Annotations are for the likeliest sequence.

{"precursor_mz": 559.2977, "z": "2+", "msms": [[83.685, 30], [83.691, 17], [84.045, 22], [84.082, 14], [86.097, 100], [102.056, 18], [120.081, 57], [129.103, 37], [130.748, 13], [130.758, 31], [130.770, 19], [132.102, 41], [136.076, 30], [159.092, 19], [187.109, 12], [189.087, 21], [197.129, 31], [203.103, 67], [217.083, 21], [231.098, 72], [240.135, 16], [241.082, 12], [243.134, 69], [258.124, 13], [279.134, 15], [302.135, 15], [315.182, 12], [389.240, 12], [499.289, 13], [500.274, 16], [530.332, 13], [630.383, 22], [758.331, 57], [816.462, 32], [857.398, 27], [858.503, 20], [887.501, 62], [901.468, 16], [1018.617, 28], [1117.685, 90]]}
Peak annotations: y1 +L = 132.102; y3 +EK = 389.240; y5 +LQ = 630.383; y6 +W = 816.462; y7 +A = 887.501; b2 +TE = 231.098; b3 +A = 302.135; y4-H2O = 499.289; y4-NH3 = 500.274; a2 = 203.103; Imm-E-H2O = 84.045; Imm-K-NH3 = 84.082; Imm-L/I = 86.097; Imm-E = 102.056; Imm-W = 159.092
First choice: TEAWLQEKL 0.98
Molecular formula: C51H80N12O16 | Share of listed intensity explained: 43% | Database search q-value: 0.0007 | Measured neutral mass: 1116.581 Da | Stretches of unproven order: T1-E2, L5-Q6, E7-K8

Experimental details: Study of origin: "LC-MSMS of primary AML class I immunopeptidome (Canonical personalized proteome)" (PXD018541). The sample is from Homo sapiens. About 98 million thawed leukemic blasts were snap-frozen. MHC class I peptides were immunopurified and analysed by label-free LC-MS/MS on a Q Exactive HF, mostly in two technical replicates per sample. The sample: material: xenograft tumor from NSG mouse; clinical group: acute myeloid leukemia; extract: MHC class I peptides. No digest: the peptides were measured without adding a protease. The spectra were recorded on Q Exactive HF.